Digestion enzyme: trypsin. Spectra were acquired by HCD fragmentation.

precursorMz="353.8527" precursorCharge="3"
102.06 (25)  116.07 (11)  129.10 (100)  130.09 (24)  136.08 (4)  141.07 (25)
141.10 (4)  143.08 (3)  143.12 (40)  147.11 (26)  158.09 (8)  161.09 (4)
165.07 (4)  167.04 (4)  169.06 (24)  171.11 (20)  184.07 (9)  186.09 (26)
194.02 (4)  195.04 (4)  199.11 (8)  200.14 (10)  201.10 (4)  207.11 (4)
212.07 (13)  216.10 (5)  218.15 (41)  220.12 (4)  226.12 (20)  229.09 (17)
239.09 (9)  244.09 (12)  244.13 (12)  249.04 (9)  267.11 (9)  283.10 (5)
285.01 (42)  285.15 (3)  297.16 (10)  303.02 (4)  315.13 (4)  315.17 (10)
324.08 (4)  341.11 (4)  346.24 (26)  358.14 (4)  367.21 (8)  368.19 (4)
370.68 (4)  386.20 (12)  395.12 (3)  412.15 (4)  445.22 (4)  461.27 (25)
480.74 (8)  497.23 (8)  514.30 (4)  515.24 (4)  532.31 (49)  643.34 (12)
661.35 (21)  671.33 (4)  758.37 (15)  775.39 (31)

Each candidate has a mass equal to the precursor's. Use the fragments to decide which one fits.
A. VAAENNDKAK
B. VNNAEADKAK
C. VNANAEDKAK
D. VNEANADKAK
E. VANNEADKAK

Answer: E, VANNEADKAK. How many b and y ions match? 7 for A, 7 for B, 8 for C, 6 for D and 11 for E.

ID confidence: 99%
Ions assigned:
* 102.06 = immonium E
* 129.10 = y1-18
* 130.09 = y1-17
* 143.12 = a2
* 147.11 = y1
* 171.11 = b2
* 200.14 = y2-18
* 218.15 = y2
* 285.15 = b3
* 315.13 = int. NEA
* 315.17 = int. ADK
* 346.24 = y3
* 358.14 = int. NNE
* 386.20 = int. ADKA
* 445.22 = y8^2
* 461.27 = y4
* 480.74 = y9^2
* 514.30 = y5-18
* 532.31 = y5
* 643.34 = y6-18
* 661.35 = y6
* 758.37 = y7-17
* 775.39 = y7